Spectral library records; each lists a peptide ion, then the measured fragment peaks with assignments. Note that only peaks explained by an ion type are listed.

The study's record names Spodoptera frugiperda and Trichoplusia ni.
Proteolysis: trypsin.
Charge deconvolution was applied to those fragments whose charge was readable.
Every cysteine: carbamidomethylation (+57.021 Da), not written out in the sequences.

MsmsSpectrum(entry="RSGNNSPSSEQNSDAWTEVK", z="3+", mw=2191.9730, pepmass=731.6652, peaks=[(129.102, 3.9, "y1-H2O"), (130.086, 3.1, "y1-NH3"), (147.113, 8.3, "y1"), (159.091, 4.7, "immonium W"), (201.124, 31.0, "EV-CO internal"), (211.108, 4.0, "EV-H2O internal"), (229.119, 24.5, "EV internal"), (231.099, 4.2, "TE internal"), (246.182, 5.0, "y2"), (476.269, 7.8, "y4"), (529.250, 13.0, "b5"), (588.286, 8.5, "a6"), (598.265, 5.4, "b6-H2O"), (616.285, 42.4, "b6"), (662.354, 5.4, "y5"), (733.390, 18.8, "y6"), (800.365, 15.4, "b8"), (848.414, 7.1, "y7"), (887.401, 7.8, "b9"), (935.438, 5.7, "y8"), (1016.440, 32.8, "b10"), (1049.488, 24.6, "y9"), (1144.499, 6.0, "b11"), (1462.629, 100.0, "y13-H2O")])
Probability: 99%

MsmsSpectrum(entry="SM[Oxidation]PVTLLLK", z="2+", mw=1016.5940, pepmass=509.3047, peaks=[(129.103, 2.7, "y1-H2O"), (130.087, 1.9, "y1-NH3"), (147.113, 4.3, "y1"), (169.134, 5.6, "PV-CO internal"), (171.077, 2.5, "b2-CH4SO"), (197.129, 3.8, "PV internal"), (215.139, 1.3, "TL internal"), (235.075, 17.3, "b2"), (260.196, 2.9, "y2"), (280.167, 3.0, "PVT-H2O internal"), (298.176, 6.1, "PVT internal"), (310.212, 1.4, "TLL-H2O internal"), (328.223, 3.7, "TLL internal"), (373.281, 4.2, "y3"), (383.267, 2.9, "y7-H2O(2+)"), (411.261, 14.9, "PVTL internal"), (441.308, 1.4, "TLLL internal"), (486.368, 2.0, "y4"), (524.345, 17.2, "PVTLL internal"), (587.415, 11.1, "y5"), (637.430, 7.8, "PVTLLL internal"), (686.488, 4.3, "y6"), (765.527, 1.6, "y7-H2O"), (783.535, 100.0, "y7"), (866.573, 1.7, "y8-CH4SO"), (930.557, 1.8, "y8")])
Probability: 99%